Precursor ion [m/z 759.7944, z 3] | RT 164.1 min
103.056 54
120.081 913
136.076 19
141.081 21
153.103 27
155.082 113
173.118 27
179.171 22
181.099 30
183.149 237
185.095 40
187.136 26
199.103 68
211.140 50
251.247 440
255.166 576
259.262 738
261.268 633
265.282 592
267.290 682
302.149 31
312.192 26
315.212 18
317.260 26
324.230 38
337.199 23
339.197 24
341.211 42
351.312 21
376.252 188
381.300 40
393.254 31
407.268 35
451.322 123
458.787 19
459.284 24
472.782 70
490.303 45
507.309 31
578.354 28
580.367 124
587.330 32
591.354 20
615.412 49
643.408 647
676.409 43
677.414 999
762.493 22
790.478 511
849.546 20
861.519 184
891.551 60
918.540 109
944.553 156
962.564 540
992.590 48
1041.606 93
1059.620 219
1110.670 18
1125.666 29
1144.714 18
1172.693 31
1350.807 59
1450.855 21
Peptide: (+304.21)-APGLFATPLLTTLPEK(+304.21)
Confidence: firm
Modifications: a TMTpro tag on the N-terminus and a TMTpro tag on K16
Formula: C95[13C]14H179N19[15N]4O28
Calculated mass: 2276.3641 Da
Error: -1.2 ppm
Share of listed intensity explained: 50%
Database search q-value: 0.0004
Order not shown by the fragments: P2-L4, T12-L13
Annotated peaks:
imm. F 120.081
PG internal 155.082
TPL internal 312.192
PLL internal 324.230
b(1) 376.252
y(1) 451.322
y(2) 580.367
a(4) 615.412
b(4) 643.408
y(3) 677.414
b(5) 790.478
b(6) 861.519
y(5) 891.551
b(7)-H2O 944.553
b(7) 962.564
y(6) 992.590
b(8)-H2O 1041.606
b(8) 1059.620
a(9) 1144.714
b(9) 1172.693

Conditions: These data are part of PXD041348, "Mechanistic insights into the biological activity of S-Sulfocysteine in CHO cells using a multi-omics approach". The origin of the sample is Cricetulus griseus. Sample details: run type: fraction series; strain: CHO-K1 GS; material: cells; extract: tryptic peptides, high pH reversed-phase fraction; fraction: fraction 4. Proteins were cut into peptides with trypsin. Analysis was carried out on timsTOF Pro.